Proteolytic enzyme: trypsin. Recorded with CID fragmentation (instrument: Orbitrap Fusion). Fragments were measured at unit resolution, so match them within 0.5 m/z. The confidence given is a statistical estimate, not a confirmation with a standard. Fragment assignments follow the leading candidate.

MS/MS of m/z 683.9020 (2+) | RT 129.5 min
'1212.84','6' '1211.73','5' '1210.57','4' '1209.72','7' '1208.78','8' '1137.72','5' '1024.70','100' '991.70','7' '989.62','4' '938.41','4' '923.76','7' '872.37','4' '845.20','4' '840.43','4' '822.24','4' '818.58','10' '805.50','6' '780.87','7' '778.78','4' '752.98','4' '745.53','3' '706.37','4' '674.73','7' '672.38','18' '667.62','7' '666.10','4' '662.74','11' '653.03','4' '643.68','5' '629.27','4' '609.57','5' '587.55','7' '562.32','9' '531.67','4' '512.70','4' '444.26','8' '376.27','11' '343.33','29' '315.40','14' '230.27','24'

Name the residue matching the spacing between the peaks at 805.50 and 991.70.
The difference is 186.20, which corresponds to tryptophan (W), residue mass 186.08.

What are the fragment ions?
315.40 (a1), 343.33 (b1), 376.27 (y1), 562.32 (y2), 805.50 (b5), 840.43 (y4), 991.70 (b6), 1024.70 (y6)

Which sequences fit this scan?
* [TMT6plex]-LPSFMWK[TMT6plex] (confidence 0.90)

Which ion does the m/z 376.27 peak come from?
m/z 376.27 is y1: the last residue (K), charge 1+.

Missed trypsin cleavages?
The peptide contains none.

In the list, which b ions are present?
b1, b5 and b6.